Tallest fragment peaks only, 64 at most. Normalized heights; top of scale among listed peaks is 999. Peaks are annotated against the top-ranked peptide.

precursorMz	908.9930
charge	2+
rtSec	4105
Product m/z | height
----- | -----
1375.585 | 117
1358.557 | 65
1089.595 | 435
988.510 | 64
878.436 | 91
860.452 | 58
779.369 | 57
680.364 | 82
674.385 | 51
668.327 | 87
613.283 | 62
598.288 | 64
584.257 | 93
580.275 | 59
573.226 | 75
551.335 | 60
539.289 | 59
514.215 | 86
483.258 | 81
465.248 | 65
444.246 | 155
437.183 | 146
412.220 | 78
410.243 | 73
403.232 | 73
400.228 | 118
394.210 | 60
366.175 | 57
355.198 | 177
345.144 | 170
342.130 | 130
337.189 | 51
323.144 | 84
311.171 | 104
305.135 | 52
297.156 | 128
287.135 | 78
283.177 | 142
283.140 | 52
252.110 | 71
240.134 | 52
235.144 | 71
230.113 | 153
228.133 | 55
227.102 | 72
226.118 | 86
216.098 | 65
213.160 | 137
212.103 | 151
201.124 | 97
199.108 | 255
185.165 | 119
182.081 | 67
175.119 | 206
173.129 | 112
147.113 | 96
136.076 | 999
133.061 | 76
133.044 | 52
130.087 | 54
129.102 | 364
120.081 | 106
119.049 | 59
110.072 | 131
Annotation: y1 +K at 147.113; y5 at 680.364; y9 at 1089.595; b3 +AGT at 230.113; y1-H2O at 129.102; y1-NH3 at 130.087; b3-H2O at 212.103; b4-H2O at 311.171; b5-H2O at 412.220; b6-H2O at 483.258; b7-NH3 at 598.288; F immonium at 120.081
Likeliest peptide: AGTVTANIPQAIEEFKK, fairly high, 90%
Elemental formula: C81H133N21O26
Precursor mass error: -0.9 ppm
Explained intensity: 24%
Neutral mass: 1815.971 Da
Residues whose order the peaks leave open: A1-T3, V4-I8, P9-I12, E13-K16

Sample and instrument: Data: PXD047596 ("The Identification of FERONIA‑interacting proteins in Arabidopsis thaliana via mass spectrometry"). The sample material stems from Arabidopsis thaliana. The study aims to identify proteins that interact with the receptor-like kinase FERONIA in Arabidopsis thaliana. Proteins were immunoprecipitated from FER-GFP transgenic plants and compared with a GFP control pull-down by mass spectrometry. Peptides were produced with trypsin as the protease. The fragmentation method was HCD, and the measurements were made on Q Exactive HF-X.